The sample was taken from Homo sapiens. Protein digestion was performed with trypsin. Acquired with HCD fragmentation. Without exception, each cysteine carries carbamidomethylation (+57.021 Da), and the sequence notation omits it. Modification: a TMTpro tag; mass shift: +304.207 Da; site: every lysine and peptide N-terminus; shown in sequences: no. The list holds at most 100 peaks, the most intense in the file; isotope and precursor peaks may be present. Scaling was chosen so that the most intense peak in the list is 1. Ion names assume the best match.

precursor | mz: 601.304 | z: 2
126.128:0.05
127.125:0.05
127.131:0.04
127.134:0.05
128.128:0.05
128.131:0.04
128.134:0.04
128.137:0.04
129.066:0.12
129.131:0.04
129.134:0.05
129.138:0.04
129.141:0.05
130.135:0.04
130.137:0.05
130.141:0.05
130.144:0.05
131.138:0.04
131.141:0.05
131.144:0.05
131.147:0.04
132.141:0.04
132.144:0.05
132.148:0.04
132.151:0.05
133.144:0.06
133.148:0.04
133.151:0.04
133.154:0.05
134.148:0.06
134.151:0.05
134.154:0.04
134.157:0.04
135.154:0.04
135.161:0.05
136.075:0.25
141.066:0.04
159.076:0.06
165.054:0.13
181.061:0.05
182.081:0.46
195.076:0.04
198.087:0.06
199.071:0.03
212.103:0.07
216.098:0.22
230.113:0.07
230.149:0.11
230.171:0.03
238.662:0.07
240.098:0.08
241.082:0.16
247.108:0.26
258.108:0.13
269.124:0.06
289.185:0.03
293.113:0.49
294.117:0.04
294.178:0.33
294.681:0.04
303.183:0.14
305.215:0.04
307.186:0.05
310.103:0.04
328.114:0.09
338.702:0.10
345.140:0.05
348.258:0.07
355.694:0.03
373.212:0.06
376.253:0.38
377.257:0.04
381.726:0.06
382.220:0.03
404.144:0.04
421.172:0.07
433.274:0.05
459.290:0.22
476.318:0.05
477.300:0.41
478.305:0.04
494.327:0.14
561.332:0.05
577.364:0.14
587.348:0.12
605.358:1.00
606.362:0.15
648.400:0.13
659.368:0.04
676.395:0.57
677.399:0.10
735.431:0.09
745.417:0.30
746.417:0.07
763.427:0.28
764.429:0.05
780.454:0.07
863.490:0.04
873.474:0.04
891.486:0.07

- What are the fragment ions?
  182.081 -> y1 +Y, 376.253 -> b1 +A, 477.300 -> b2 +T, 605.358 -> b3 +Q, 676.395 -> b4 +A, 763.427 -> b5 +S, 891.486 -> b6 +Q, 293.113 -> y2-H2O, 421.172 -> y3-H2O, 459.290 -> b2-H2O, 587.348 -> b3-H2O, 659.368 -> b4-NH3, 745.417 -> b5-H2O, 873.474 -> b6-H2O, 348.258 -> a1, 577.364 -> a3, 648.400 -> a4, 735.431 -> a5, 863.490 -> a6, 141.066 -> internal-AS-H2O, 159.076 -> internal-AS, 198.087 -> internal-SQ-H2O, 212.103 -> internal-TQ-H2O, 216.098 -> internal-SQ, 230.113 -> internal-TQ, 240.098 -> internal-QE-H2O, 258.108 -> internal-QE, 345.140 -> internal-SQE, 136.075 -> imm Y, 305.215 -> intact tag, 126.128 -> reporter ion, 127.125 -> reporter ion, 127.131 -> reporter ion, 127.134 -> reporter ion, 128.128 -> reporter ion, 128.131 -> reporter ion, 128.134 -> reporter ion, 128.137 -> reporter ion, 129.131 -> reporter ion, 129.134 -> reporter ion, 129.138 -> reporter ion, 129.141 -> reporter ion, 130.135 -> reporter ion, 130.137 -> reporter ion, 130.141 -> reporter ion, 130.144 -> reporter ion, 131.138 -> reporter ion, 131.141 -> reporter ion, 131.144 -> reporter ion, 131.147 -> reporter ion, 132.141 -> reporter ion, 132.144 -> reporter ion, 132.148 -> reporter ion, 132.151 -> reporter ion, 133.144 -> reporter ion, 133.148 -> reporter ion, 133.151 -> reporter ion, 133.154 -> reporter ion, 134.148 -> reporter ion, 134.151 -> reporter ion, 134.154 -> reporter ion, 134.157 -> reporter ion, 135.154 -> reporter ion, 135.161 -> reporter ion, 294.117 -> y2-H2O iso1, 377.257 -> b1 iso1, 478.305 -> b2 iso1, 606.362 -> b3 iso1, 677.399 -> b4 iso1, 746.417 -> b5-H2O iso1, 764.429 -> b5 iso1

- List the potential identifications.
  #1 ATQASQEY | 99%

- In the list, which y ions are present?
  y1.

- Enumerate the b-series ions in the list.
  b1, b2, b3, b4, b5 and b6.

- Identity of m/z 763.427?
  The peak at m/z 763.427 comes from b5, that is, the first 5 residues (ATQAS), charge 1+.